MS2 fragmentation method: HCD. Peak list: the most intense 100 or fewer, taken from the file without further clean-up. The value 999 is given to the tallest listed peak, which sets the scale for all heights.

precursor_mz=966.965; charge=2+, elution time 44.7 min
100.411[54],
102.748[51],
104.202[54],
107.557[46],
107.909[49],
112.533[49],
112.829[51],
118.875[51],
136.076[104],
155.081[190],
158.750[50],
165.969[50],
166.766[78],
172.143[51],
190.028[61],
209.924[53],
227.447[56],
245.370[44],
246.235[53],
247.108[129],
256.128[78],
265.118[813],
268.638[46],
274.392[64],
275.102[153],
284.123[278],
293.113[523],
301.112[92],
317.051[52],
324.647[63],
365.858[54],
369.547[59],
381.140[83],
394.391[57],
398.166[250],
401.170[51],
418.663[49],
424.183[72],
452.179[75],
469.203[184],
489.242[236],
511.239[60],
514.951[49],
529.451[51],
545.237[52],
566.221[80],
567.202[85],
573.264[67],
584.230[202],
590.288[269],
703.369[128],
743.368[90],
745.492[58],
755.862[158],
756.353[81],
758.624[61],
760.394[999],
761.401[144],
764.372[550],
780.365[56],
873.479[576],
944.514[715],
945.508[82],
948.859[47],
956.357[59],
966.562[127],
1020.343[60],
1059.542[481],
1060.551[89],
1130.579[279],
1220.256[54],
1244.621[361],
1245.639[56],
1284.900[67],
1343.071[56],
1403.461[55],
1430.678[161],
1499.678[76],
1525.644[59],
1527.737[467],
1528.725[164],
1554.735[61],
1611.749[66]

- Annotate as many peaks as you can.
  489.242,y4
590.288,y5 +T
703.369,y6 +L
760.394,y7 +G
873.479,y8 +L
944.514,y9 +A
1059.542,y10 +D
1130.579,y11 +A
1244.621,y12 +N
1430.678,y14 +GE
1527.737,y15 +P
764.372,y15++
293.113,b2 +EY
573.264,y5-NH3
743.368,y7-NH3
755.862,y15-NH3++
275.102,b2-H2O
1611.749,b16-H2O
265.118,a2
155.081,PG internal
284.123,PGE internal
301.112,GEN internal
398.166,PGEN internal
469.203,PGENA internal
584.230,PGENAD internal
136.076,imm. Y
761.401,y7 iso1
1060.551,y10 iso1

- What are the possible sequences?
  EYLPGENADALGLTGQER
Confidence: 99%

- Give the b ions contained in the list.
  b2.

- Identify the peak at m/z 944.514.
  Ion y9 is the peak at m/z 944.514: the last 9 residues (ALGLTGQER), charge 1+.